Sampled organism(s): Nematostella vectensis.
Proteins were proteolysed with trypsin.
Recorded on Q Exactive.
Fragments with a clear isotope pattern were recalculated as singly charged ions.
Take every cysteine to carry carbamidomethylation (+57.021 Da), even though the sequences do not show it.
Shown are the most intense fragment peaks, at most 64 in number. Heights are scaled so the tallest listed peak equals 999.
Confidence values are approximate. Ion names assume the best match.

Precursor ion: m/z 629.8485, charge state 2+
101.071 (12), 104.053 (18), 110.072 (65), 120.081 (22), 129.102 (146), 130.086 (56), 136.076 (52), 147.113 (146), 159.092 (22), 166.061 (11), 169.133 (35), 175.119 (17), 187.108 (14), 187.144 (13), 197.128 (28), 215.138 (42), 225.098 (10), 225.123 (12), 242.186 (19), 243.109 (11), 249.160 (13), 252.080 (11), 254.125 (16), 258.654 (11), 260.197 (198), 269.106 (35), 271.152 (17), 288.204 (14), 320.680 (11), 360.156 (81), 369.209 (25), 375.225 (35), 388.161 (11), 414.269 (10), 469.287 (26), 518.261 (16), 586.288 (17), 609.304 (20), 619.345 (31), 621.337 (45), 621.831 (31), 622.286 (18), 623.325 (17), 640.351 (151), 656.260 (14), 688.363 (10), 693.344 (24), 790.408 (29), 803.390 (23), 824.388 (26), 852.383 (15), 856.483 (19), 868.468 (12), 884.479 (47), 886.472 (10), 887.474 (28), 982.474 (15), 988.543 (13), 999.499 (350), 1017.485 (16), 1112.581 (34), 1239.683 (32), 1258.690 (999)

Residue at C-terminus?
Lysine [K].

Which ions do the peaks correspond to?
147.113 = y1 +K | 260.197 = y2 +L | 375.225 = y3 +D | 619.345 = y5 +PF | 790.408 = y7 +GN | 988.543 = y9 +VV | 271.152 = b2 +NR | 469.287 = b4 +VV | 640.351 = b6 +GN | 320.680 = b6++ | 369.209 = b7++ +P | 884.479 = b8 +F | 999.499 = b9 +D | 1112.581 = b10 +L | 129.102 = y1-H2O | 130.086 = y1-NH3 | 242.186 = y2-H2O | 254.125 = b2-NH3 | 623.325 = b6-NH3 | 982.474 = b9-NH3 | 856.483 = a8 | 621.337 = p-NH3++ | 1258.690 = p | 360.156 = internal-PFD | 120.081 = Imm-F

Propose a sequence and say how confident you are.
NRVVGNPFDLK (near certain, 99%)

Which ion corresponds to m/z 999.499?
m/z 999.499 = b9; the first 9 residues (NRVVGNPFD), charge 1+.

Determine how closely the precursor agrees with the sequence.
Error in ppm: -0.4 (calculated m/z 629.8488).

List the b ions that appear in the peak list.
b2, b4, b6, b7, b8, b9 and b10.